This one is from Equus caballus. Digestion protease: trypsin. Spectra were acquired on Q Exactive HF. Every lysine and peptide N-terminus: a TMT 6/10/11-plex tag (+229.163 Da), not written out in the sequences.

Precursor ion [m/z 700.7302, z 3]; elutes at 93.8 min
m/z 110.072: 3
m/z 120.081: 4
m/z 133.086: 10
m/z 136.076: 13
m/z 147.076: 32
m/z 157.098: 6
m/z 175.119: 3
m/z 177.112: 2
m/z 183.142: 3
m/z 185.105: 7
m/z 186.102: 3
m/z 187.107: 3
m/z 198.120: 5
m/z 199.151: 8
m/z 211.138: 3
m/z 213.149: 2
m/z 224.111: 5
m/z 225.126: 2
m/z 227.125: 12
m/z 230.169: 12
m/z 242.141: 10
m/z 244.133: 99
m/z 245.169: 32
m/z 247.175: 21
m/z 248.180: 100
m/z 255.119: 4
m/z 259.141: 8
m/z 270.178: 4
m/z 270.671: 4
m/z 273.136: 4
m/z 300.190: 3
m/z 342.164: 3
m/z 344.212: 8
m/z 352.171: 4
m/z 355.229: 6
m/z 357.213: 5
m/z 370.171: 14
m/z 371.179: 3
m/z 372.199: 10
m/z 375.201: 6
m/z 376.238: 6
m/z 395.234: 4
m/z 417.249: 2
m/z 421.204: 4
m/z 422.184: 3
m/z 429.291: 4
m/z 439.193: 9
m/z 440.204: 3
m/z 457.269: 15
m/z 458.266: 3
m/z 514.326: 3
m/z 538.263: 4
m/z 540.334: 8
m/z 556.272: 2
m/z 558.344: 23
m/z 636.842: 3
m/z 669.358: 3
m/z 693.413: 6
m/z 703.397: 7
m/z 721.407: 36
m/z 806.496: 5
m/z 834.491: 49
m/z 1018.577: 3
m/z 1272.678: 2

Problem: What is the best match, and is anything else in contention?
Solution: NITYLPSGQSVLLQLPQ
Estimated probability: 99%

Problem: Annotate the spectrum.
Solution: 834.491 (b5) | 721.407 (b4) | 147.076 (y1) | 558.344 (b3) | 370.171 (int(PSGQ)) | 136.076 (Y immonium) | 230.169 (whole tag) | 344.212 (b1) | 540.334 (b3-H2O) | 703.397 (b4-H2O) | 693.413 (a4) | 806.496 (a5) | 357.213 (y3) | 300.190 (int(SVL)) | 187.107 (int(SV)) | 1018.577 (b7) | 556.272 (int(PSGQSV)) | 1272.678 (b10-H2O)

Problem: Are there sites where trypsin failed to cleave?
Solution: No, none.

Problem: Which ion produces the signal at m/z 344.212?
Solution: The identity of the m/z 344.212 peak is b1: the first residue (N), charge 1+.